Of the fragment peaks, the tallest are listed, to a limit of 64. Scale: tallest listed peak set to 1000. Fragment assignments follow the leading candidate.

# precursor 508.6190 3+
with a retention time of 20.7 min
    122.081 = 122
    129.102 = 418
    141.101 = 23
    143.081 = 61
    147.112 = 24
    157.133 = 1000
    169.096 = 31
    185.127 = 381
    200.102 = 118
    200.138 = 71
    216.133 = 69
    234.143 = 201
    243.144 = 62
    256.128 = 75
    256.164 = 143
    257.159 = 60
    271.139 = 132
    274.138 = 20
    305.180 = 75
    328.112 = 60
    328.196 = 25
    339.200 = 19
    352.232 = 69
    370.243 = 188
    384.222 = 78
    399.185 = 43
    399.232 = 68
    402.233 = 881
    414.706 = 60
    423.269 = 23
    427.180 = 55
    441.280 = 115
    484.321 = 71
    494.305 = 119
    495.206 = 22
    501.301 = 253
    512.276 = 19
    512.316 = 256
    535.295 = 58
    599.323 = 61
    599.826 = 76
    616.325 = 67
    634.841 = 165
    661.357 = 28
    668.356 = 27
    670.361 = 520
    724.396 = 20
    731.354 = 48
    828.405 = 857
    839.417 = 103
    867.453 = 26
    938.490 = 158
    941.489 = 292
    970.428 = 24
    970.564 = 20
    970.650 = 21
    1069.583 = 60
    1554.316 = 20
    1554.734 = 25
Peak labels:
y1 147.11
y2 234.14
y3 305.18
y4 402.23
y5 501.30
y6 616.33
y7 731.35
y8 828.41
y8^2 414.71
y9 941.49
y10 1069.58
y10^2 535.30
y12^2 599.32
y13^2 634.84
y14^2 670.36
b2 185.13
b3 256.16
b5 384.22
b11^2 512.28
y1-18 129.10
y2-18 216.13
y14-18^2 661.36
a2 157.13
int(PA-28) 141.10
int(AA) 143.08
int(PA) 169.10
int(AAG) 200.10
int(AK) 200.14
int(PAS) 256.13
int(GAK) 257.16
int(AAGA) 271.14
int(PDD) 328.11
int(AGAK) 328.20
int(GAKL) 370.24
int(PDDV) 427.18
y12^2 13C 599.83
Call: AIAAGAKLPDDVPASK [99%]
PTMs: none
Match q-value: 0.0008
Source protein: Alcohol dehydrogenase (SS50377_11392, V6LUY4)
Location: 107-122
Taxon: Spironucleus salmonicida
Observed mass: 1522.835 Da
Order not fixed by the main ion series: A1-I2

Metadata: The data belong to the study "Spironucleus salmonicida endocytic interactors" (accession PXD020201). The sample was prepared from Spironucleus salmonicida. Sample details: extract: native anti-HA co-immunoprecipitation eluate. The proteins had been digested by trypsin. Acquired on Orbitrap Fusion Lumos.